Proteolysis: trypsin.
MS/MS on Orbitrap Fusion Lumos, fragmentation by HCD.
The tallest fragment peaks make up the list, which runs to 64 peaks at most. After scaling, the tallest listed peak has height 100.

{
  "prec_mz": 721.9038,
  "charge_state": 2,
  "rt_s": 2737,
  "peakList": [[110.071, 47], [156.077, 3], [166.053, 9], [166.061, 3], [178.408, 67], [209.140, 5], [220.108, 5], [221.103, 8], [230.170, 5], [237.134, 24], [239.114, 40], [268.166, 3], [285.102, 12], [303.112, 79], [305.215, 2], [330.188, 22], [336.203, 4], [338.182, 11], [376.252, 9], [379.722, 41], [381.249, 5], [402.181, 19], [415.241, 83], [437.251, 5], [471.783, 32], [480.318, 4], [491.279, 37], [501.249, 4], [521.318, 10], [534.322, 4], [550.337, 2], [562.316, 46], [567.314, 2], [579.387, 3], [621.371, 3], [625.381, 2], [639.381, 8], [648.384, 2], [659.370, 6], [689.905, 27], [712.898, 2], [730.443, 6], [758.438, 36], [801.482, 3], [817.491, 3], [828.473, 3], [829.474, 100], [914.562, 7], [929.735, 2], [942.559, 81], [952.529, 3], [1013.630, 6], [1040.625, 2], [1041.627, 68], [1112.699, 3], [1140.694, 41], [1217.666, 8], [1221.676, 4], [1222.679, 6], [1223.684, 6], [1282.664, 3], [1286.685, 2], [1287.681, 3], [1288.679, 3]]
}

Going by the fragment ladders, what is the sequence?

In neutral form, the 2+ precursor at m/z 721.9038 has a mass of 1441.793 Da.

y ions, from the C-terminus, starting at water plus a proton (19.018):
y1 166.053: +147.035 = M(+15.99)
y2 303.112: +137.059 = H
y3 402.181: +99.069 = V
y4 501.249: +99.068 = V
y? 952.529: +451.280 = unidentified residues
Last y ion to MH+: 490.27 = a gap, perhaps W, or A + D, or E + G, after taking off the terminal +304.21

b ladder, starting at 1.007 for a proton, read from the N-terminus:
b1 376.252: +375.245 = A with the terminal +304.21
b2 491.279: +115.027 = D
b3 562.316: +71.037 = A
b4 659.370: +97.054 = P
b5 758.438: +99.068 = V
b6 829.474: +71.036 = A
b7 942.559: +113.085 = L/I
b8 1041.627: +99.068 = V
b9 1140.694: +99.067 = V
Whole peptide (MH+, less water) minus the last b ion: 284.10 = a gap, perhaps H + M(+15.99)

Record: peptide [TMTpro]-ADAPVALVVHM[Oxidation], matched; mass 1441.792 Da, calculated. Note that the steps do not separate L from I.

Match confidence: 98%
Explained peaks:
b6	829.47
b7	942.56
y2	303.11
b8	1041.63
immonium H	110.07
b3	562.32
b9	1140.69
y2-CH4SO	239.11
b2	491.28
b5	758.44
p-CH4SO++	689.91
internal-VH	237.13
y3	402.18
y2-H2O	285.10
y3-CH4SO	338.18
y1	166.05
b1	376.25
b10++	639.38
a7	914.56
a5	730.44
a8	1013.63
b4	659.37
internal-PVAL	381.25
internal-VH-CO	209.14
y4-CH4SO	437.25
internal-PVALV	480.32
y4	501.25
internal-VVH	336.20
a3	534.32
internal-PVALVV	579.39
a6	801.48
y6-CH4SO	621.37
y8-CH4SO	817.49
a9	1112.70
y9	952.53
internal-APV	268.17
whole tag	305.22
p-H2O++	712.90
y5-CH4SO	550.34